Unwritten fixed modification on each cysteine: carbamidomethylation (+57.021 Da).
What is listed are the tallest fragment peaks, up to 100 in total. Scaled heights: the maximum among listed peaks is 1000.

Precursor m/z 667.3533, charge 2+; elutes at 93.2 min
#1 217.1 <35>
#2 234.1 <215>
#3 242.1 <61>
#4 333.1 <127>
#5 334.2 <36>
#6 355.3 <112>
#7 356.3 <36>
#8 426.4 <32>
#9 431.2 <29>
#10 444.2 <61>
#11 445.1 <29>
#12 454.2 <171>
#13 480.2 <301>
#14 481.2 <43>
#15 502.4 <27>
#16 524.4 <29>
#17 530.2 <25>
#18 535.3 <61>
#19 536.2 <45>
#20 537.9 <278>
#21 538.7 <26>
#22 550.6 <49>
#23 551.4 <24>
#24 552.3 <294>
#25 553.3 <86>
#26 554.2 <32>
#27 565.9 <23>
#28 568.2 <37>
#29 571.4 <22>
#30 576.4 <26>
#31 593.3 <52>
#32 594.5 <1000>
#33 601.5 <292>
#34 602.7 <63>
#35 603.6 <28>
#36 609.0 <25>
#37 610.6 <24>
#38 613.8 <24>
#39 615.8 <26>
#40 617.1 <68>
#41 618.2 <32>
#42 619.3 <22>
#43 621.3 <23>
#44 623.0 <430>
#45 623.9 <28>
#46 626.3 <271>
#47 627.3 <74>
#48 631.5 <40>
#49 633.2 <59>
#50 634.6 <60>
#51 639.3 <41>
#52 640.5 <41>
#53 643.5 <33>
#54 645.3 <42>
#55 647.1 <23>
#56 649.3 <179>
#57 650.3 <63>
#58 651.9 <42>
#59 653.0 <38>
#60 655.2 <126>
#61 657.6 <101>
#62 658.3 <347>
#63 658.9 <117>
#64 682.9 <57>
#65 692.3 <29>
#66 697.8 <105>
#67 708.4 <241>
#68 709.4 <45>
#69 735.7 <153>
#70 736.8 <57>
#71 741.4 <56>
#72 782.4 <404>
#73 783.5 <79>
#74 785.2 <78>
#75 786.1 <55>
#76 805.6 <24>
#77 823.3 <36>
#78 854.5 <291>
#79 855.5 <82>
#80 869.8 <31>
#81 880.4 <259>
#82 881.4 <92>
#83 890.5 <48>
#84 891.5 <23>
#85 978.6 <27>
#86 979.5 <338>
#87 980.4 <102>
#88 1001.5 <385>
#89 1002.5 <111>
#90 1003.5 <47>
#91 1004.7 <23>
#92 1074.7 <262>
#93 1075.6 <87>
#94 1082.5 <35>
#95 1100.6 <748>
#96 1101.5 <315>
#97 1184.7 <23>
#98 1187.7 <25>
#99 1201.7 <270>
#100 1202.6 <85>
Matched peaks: [(234.1, "y2 +TN"), (333.1, "y3 +V"), (480.2, "y4 +F"), (593.3, "y5 +L"), (708.4, "y6 +D"), (823.3, "y7 +D"), (880.4, "y8 +G"), (979.5, "y9 +V"), (242.1, "b2 +IQ"), (355.3, "b3 +L"), (454.2, "b4 +V"), (626.3, "b6 +GD"), (741.4, "b7 +D"), (854.5, "b8 +L"), (1001.5, "b9 +F"), (1100.6, "b10 +V"), (1201.7, "b11 +T"), (217.1, "y2-NH3"), (576.4, "y5-NH3"), (1082.5, "b10-H2O"), (1184.7, "b11-NH3"), (426.4, "a4"), (658.3, "prec-H2O++"), (356.3, "b3 isotope"), (481.2, "y4 isotope"), (627.3, "b6 isotope"), (709.4, "y6 isotope"), (855.5, "b8 isotope"), (881.4, "y8 isotope"), (980.4, "y9 isotope"), (1002.5, "b9 isotope"), (1101.5, "b10 isotope")]
ID: IQLVGDDLFVTN (very high)
Elemental formula: C60H96N14O20
Calculated monoisotopic mass: 1332.6925 Da
Precursor error: -0.4 ppm
Source protein: Enolase (eno, P0A6Q1)
Location: 312-323
Measured neutral mass: 1332.692 Da
Peptide ends: one end was not made by the enzyme

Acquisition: Sampled organism(s): Escherichia coli. Sample details: method: C18 nanoLC, Orbitrap Fusion Lumos, positive mode, DDA CID. Peptides were produced with trypsin as the protease. MS2 fragmentation method: CID. Fragments were measured at unit resolution, so match them within 0.5 m/z.